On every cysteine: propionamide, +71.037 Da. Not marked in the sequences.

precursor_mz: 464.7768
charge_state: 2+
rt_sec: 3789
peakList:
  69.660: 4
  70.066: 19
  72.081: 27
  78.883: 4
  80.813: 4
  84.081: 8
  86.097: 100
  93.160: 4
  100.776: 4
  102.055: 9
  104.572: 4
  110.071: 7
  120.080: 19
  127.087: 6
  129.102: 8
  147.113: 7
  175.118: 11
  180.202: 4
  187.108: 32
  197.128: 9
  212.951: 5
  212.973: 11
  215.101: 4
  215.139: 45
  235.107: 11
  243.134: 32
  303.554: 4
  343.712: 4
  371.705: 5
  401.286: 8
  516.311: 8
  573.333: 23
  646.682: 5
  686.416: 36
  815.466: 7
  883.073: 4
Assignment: LEIGDIIR
Estimated confidence: 0.99
Modifications: none; Formula: C41H73N11O13; Theoretical neutral mass: 927.5389 Da; Intensity explained: 57%; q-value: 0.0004; Taxon: Bos taurus; Order not shown by the fragments: none
Explained peaks:
175.118 y1 +R
401.286 y3 +II
516.311 y4 +D
573.333 y5 +G
686.416 y6 +I
343.712 y6^2
815.466 y7 +E
243.134 b2 +LE
215.139 a2
86.097 imm L/I
102.055 imm E

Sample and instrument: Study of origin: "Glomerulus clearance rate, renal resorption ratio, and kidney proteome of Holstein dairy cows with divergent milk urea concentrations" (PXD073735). Source organism: Bos taurus. Recorded for this sample: strain: German Holstein; material: kidney cortex and medulla; medium: total mixed ration, 15% crude protein. Proteins were subjected to digestion with trypsin. Measured on Q Exactive HF.